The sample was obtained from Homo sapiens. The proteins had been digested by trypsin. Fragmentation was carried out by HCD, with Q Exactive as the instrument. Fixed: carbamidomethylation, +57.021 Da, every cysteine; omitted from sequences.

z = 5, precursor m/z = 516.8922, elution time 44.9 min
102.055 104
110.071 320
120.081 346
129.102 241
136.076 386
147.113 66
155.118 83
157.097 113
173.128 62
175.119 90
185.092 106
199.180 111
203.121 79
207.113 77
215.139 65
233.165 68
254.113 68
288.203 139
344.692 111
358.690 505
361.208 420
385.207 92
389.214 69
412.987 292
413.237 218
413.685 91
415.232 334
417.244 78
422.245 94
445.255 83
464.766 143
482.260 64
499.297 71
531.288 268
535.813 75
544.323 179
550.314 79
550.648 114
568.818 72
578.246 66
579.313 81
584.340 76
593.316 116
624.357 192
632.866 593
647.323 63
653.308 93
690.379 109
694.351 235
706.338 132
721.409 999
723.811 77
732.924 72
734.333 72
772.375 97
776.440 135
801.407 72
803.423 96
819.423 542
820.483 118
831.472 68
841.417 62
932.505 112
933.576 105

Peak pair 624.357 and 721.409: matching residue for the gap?
That is a gap of 97.052, so it matches proline (P) (residue mass 97.053).

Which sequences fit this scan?
IKLDGYELPSSLPPHLVPPSHRK
Posterior probability: 99%
Other possibilities: -

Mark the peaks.
102.055 → Imm-E
110.071 → Imm-H
129.102 → y_1-H2O
136.076 → Imm-Y
147.113 → y_1
157.097 → int. PS-CO
185.092 → int. PS
361.208 → y_6++
385.207 → int. LPSS
422.245 → y_11+++
445.255 → int. LPPH
482.260 → int. PSSLP
535.813 → y_9++
544.323 → int. PPHLV
550.314 → y_15+++
550.648 → y_15+++ isotope
579.313 → int. PSSLPP
584.340 → y_10++
593.316 → b_11-H2O++
624.357 → y_5
632.866 → y_11++
690.379 → b_6
721.409 → y_6
732.924 → y_13++
776.440 → y_14++
801.407 → b_7-H2O
819.423 → b_7
820.483 → y_7
932.505 → b_8

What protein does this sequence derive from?
EH domain-containing protein 4 (EHD4, Q9H223), residues 513 to 535.

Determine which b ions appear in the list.
b6, b7 and b8.